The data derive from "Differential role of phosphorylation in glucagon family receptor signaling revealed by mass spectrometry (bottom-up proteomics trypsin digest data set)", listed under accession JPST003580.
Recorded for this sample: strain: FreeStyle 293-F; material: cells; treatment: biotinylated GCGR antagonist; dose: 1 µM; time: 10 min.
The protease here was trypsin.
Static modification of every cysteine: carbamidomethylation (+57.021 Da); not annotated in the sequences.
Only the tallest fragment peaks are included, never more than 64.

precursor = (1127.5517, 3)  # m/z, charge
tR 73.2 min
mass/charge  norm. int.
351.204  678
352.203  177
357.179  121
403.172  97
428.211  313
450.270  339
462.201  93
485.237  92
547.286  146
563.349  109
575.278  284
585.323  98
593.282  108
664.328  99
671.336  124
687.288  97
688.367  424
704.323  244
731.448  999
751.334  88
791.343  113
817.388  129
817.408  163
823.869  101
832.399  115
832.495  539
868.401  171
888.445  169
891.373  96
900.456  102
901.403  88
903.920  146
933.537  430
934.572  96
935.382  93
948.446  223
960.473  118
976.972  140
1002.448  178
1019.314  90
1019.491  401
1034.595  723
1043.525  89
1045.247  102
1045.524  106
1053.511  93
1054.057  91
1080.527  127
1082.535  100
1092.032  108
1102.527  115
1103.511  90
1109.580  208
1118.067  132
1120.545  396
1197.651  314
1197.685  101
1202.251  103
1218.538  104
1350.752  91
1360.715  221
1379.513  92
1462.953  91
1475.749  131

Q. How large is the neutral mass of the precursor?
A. Subtract 1.00728 from the m/z and multiply the result by 3: 3379.633 Da.

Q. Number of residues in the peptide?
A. 31 residues long.

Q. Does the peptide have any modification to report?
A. No reportable modification.

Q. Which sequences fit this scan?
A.
#1 INEAFIEMATTEDAQAAVDYYTTTPALVFGK, 99%

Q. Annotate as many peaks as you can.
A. 351.204 y3, 357.179 b3, 428.211 b4, 450.270 y4, 462.201 int. NEAF, 547.286 a5, 563.349 y5, 575.278 b5, 671.336 b6-NH3, 688.367 b6, 731.448 y7, 817.408 b7, 832.495 y8, 933.537 y9, 948.446 b8, 1002.448 b9-NH3, 1019.491 b9, 1034.595 y10, 1080.527 y20++, 1102.527 b10-H2O, 1103.511 b10-NH3, 1120.545 b10, 1197.651 y11, 1360.715 y12, 1475.749 y13

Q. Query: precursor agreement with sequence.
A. Compared with the calculated m/z (1127.5463), the error amounts to +4.8 ppm.

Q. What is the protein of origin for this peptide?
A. Matrin-3 (MATR3, P43243), residues 434 to 464.

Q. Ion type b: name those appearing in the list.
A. b3, b4, b5, b6, b7, b8, b9 and b10.